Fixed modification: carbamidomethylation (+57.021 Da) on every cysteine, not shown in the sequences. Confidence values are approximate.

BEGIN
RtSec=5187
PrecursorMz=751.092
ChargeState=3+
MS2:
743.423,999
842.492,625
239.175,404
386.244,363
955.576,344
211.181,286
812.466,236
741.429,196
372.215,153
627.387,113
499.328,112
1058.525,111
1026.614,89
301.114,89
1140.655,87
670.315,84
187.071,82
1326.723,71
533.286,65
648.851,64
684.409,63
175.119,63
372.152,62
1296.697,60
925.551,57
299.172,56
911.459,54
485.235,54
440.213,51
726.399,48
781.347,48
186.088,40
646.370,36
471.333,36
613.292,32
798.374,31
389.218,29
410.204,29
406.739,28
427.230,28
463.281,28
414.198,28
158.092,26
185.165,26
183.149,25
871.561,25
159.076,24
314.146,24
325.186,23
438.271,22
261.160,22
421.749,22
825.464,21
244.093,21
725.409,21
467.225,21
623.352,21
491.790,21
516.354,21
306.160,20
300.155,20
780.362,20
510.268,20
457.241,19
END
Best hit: [+26.0157]-VLFLQGGAIGENAIVPLNLMR
Probability correct: 90%
Theoretical neutral mass: 2250.2558 Da | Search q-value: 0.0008 | Organism: Cupriavidus necator | Observed mass: 2250.254 Da | Order not fixed by the main ion series: V1-L2, G10-E11, N18-L19
Fragment annotation: 158.092 y1-NH3+ | 159.076 internal-GE-CO | 175.119 y1+ | 186.088 internal-QG | 187.071 internal-GE | 211.181 a2+ | 239.175 b2+ | 244.093 internal-EN | 261.160 internal-LF | 299.172 internal-LQG | 300.155 internal-IGE | 301.114 internal-GEN | 306.160 y2+ | 314.146 internal-QGGA | 325.186 internal-PLN | 372.152 internal-GENA | 372.215 y6++ | 386.244 b3+ | 389.218 internal-FLQ | 414.198 internal-IGEN | 421.749 y7++ | 438.271 internal-PLNL | 471.333 a4+ | 499.328 b4+ | 533.286 y4+ | 627.387 b5+ | 646.370 y5+ | 684.409 b6+ | 726.399 y6-NH3+ | 741.429 b7+ | 743.423 y6+ | 812.466 b8+ | 825.464 y7-NH3+ | 842.492 y7+ | 925.551 b9+ | 955.576 y8+ | 1026.614 y9+ | 1140.655 y10+ | 1296.697 b13+ | 1326.723 y12+

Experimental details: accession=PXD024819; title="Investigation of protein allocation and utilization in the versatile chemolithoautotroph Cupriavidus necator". This sample is of Cupriavidus necator H16 origin. Sample conditions: strain: H16 (DSM 428); genome: GCA_000009285.2; material: whole cells; setting: chemostat steady state; medium: minimal medium, ammonium limitation (fructose carbon source); dilution rate: 0.20 per hour. For digestion, trypsin was used. Mass spectrometer: Q Exactive HF. Fragmentation method: HCD.